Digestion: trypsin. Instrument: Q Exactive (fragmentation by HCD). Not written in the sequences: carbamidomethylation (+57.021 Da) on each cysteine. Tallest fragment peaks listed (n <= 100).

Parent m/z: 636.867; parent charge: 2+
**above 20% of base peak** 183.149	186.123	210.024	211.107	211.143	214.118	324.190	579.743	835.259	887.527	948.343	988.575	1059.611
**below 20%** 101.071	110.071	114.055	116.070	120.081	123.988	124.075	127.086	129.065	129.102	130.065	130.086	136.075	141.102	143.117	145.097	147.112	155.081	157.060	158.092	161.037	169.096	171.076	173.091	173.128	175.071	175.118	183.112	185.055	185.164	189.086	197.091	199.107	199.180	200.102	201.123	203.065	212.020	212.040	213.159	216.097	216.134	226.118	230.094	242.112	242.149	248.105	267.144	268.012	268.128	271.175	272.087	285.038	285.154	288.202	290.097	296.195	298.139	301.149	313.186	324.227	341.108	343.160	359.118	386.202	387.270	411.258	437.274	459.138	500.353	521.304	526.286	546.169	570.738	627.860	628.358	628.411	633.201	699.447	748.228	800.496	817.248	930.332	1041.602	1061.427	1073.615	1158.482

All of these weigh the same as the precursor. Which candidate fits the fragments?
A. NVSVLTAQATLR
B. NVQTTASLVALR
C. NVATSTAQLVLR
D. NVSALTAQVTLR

Option C.

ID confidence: secure
Assigned peaks: 101.071 (imm. Q), 158.092 (y1-NH3), 175.118 (y1), 186.123 (a2), 197.091 (b2-NH3), 214.118 (b2), 267.144 (b3-H2O), 268.128 (b3-NH3), 271.175 (y2-NH3), 285.154 (b3), 288.202 (y2), 301.149 (internal TAQ), 313.186 (internal AQL), 386.202 (b4), 387.270 (y3), 500.353 (y4), 521.304 (y10-H2O++), 627.860 (precursor-H2O++), 628.358 (precursor-NH3++), 628.411 (y5), 699.447 (y6), 800.496 (y7), 887.527 (y8), 988.575 (y9), 1041.602 (y10-H2O), 1059.611 (y10)